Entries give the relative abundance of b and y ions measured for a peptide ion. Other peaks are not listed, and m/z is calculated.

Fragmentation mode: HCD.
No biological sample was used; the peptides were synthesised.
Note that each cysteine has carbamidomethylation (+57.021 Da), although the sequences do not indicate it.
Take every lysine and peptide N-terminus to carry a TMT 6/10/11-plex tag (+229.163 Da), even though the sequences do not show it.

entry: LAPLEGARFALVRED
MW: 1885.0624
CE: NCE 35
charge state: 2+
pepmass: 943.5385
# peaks
  343.254 : 0.871 (b1)
  414.291 : 1.000 (b2)
  419.188 : 0.065 (y3)
  518.257 : 0.065 (y4)
  567.307 : 0.129 (y10++)
  624.428 : 0.097 (b4)
  684.914 : 0.065 (b11++)
  734.448 : 0.097 (b12++)
  736.896 : 0.161 (y13++)
  753.471 : 0.258 (b5)
  772.415 : 0.065 (y14++)
  810.492 : 0.032 (b6)
  812.498 : 0.258 (b13++)
  849.446 : 0.097 (y7)
  877.020 : 0.194 (b14++)
  1133.606 : 0.065 (y10)

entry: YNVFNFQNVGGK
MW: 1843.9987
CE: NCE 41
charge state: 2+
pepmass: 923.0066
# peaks
  376.276 : 0.360 (y1)
  393.234 : 0.490 (b1)
  433.297 : 0.170 (y2)
  490.319 : 0.510 (y3)
  507.276 : 1.000 (b2)
  589.387 : 0.190 (y4)
  606.345 : 0.490 (b3)
  703.430 : 0.170 (y5)
  753.413 : 0.270 (b4)
  831.489 : 0.070 (y6)
  867.456 : 0.340 (b5)
  978.557 : 0.080 (y7)
  1014.525 : 0.090 (b6)
  1092.600 : 0.040 (y8)
  1142.583 : 0.070 (b7)
  1239.668 : 0.050 (y9)
  1256.626 : 0.070 (b8)
  1338.737 : 0.010 (y10)
  1355.695 : 0.010 (b9)

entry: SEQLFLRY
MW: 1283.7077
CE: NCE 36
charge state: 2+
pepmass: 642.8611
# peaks
  182.081 : 0.080 (y1)
  317.202 : 0.100 (b1)
  338.182 : 0.050 (y2)
  446.245 : 0.220 (b2)
  451.266 : 0.040 (y3)
  552.324 : 0.290 (b7++)
  574.303 : 0.690 (b3)
  598.335 : 0.070 (y4)
  687.387 : 1.000 (b4)
  711.419 : 0.070 (y5)
  834.456 : 0.730 (b5)
  839.477 : 0.210 (y6)
  947.540 : 0.240 (b6)
  968.520 : 0.170 (y7)

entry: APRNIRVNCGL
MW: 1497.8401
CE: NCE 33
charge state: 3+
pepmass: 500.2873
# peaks
  132.102 : 0.190 (y1)
  189.123 : 0.150 (y2)
  277.684 : 0.160 (b3++)
  301.207 : 0.080 (b1)
  334.706 : 0.070 (b4++)
  349.154 : 0.070 (y3)
  391.248 : 0.040 (b5++)
  469.298 : 0.050 (b6++)
  518.833 : 0.040 (b7++)
  575.854 : 0.080 (b8++)
  599.827 : 0.050 (y10++)
  684.380 : 1.000 (b10++)
  831.451 : 0.040 (y7)
  945.493 : 0.070 (y8)

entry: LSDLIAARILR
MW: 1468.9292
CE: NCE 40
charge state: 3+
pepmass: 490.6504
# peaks
  175.119 : 0.420 (y1)
  279.198 : 0.010 (y4++)
  288.203 : 0.050 (y2)
  314.716 : 0.020 (y5++)
  343.254 : 0.080 (b1)
  350.235 : 0.050 (y6++)
  401.287 : 0.100 (y3)
  406.777 : 0.040 (y7++)
  430.286 : 0.050 (b2)
  463.319 : 0.910 (y8++)
  520.832 : 0.030 (y9++)
  535.332 : 0.190 (b8++)
  545.313 : 1.000 (b3)
  564.348 : 0.160 (y10++)
  591.874 : 0.070 (b9++)
  628.425 : 0.020 (y5)
  648.416 : 0.140 (b10++)
  658.397 : 0.730 (b4)
  699.462 : 0.040 (y6)
  771.481 : 0.080 (b5)
  812.547 : 0.020 (y7)
  842.518 : 0.020 (b6)
  913.556 : 0.010 (b7)

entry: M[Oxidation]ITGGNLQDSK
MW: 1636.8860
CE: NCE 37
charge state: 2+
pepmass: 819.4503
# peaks
  376.276 : 0.206 (y1)
  377.206 : 0.235 (b1)
  463.308 : 1.000 (y2)
  490.290 : 0.059 (b2)
  578.335 : 0.177 (y3)
  591.337 : 0.029 (b3)
  706.393 : 0.147 (y4)
  933.520 : 0.059 (y6)
  990.542 : 0.088 (y7)
  1047.563 : 0.265 (y8)
  1148.611 : 0.235 (y9)
  1175.593 : 0.029 (b9)
  1261.695 : 0.118 (y10)

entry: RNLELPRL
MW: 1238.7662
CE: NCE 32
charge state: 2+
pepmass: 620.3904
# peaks
  371.724 : 0.060 (b4++)
  385.256 : 0.320 (y3)
  386.271 : 0.230 (b1)
  476.793 : 0.050 (b6++)
  498.340 : 0.810 (y4)
  500.314 : 0.080 (b2)
  554.843 : 1.000 (b7++)
  613.398 : 0.080 (b3)
  740.466 : 0.140 (y6)
  742.441 : 0.870 (b4)
  854.509 : 0.300 (y7)
  855.525 : 0.340 (b5)

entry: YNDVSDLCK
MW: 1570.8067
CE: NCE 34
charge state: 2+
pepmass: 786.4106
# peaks
  376.276 : 0.290 (y1)
  393.234 : 0.260 (b1)
  507.276 : 0.100 (b2)
  536.306 : 0.240 (y2)
  622.303 : 1.000 (b3)
  649.390 : 0.580 (y3)
  721.372 : 0.150 (b4)
  764.417 : 0.100 (y4)
  808.404 : 0.090 (b5)
  851.449 : 0.280 (y5)
  923.431 : 0.520 (b6)
  950.518 : 0.370 (y6)
  1036.515 : 0.110 (b7)
  1065.545 : 0.060 (y7)
  1179.588 : 0.110 (y8)
  1196.546 : 0.050 (b8)

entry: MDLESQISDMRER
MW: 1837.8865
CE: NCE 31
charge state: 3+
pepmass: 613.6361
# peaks
  175.119 : 0.239 (y1)
  296.155 : 1.000 (y4++)
  304.162 : 0.045 (y2)
  353.669 : 0.030 (y5++)
  361.211 : 0.045 (b1)
  397.185 : 0.030 (y6++)
  453.727 : 0.045 (y7++)
  476.238 : 0.299 (b2)
  561.272 : 0.418 (y9++)
  589.322 : 0.284 (b3)
  591.303 : 0.119 (y4)
  625.793 : 0.030 (y10++)
  682.335 : 0.418 (y11++)
  706.330 : 0.060 (y5)
  718.364 : 0.567 (b4)
  739.849 : 0.104 (y12++)
  768.373 : 0.075 (b11++)
  793.362 : 0.164 (y6)
  805.396 : 0.269 (b5)
  832.895 : 0.343 (b12++)
  906.446 : 0.060 (y7)
  933.455 : 0.328 (b6)
  1046.539 : 0.030 (b7)
  1248.598 : 0.358 (b9)